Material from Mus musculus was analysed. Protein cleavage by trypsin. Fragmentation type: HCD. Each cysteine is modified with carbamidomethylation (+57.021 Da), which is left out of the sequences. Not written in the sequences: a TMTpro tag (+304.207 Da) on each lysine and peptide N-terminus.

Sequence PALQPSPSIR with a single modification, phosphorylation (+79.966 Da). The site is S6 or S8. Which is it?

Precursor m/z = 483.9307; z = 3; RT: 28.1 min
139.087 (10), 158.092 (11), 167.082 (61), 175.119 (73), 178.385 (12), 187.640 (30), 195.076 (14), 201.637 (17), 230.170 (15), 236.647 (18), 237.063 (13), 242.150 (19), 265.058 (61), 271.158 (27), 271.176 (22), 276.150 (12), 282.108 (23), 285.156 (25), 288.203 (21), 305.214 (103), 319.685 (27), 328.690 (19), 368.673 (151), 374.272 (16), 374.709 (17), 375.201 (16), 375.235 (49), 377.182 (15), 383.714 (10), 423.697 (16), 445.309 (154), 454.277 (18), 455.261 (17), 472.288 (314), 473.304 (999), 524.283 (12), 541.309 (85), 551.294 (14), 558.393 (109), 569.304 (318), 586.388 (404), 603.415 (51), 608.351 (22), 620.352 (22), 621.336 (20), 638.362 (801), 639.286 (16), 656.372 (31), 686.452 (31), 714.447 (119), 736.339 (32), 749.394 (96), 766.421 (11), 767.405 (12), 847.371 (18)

S6 fits y4++ at 236.647, y3 at 375.235 and y4 at 472.288; the alternative, S8, fails to. The position is S6, as in PALQPS(ph)PSIR.

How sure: 99%
Annotation:
m/z 175.119: y1
m/z 288.203: y2
m/z 375.235: y3
m/z 472.288: y4
m/z 236.647: y4++
m/z 639.286: y5
m/z 736.339: y6
m/z 368.673: y6++
m/z 473.304: b2
m/z 586.388: b3
m/z 714.447: b4
m/z 158.092: y1-NH3
m/z 271.176: y2-NH3
m/z 454.277: y4-H2O
m/z 455.261: y4-NH3
m/z 541.309: y5-H3PO4
m/z 271.158: y5-H3PO4++
m/z 638.362: y6-H3PO4
m/z 319.685: y6-H3PO4++
m/z 766.421: y7-H3PO4
m/z 847.371: y7-NH3
m/z 383.714: y7-H3PO4++
m/z 423.697: y7-H2O++
m/z 374.272: a1
m/z 445.309: a2
m/z 558.393: a3
m/z 686.452: a4
m/z 237.063: internal PS(ph)-CO
m/z 242.150: internal LQ
m/z 265.058: internal PS(ph)
m/z 305.214: intact tag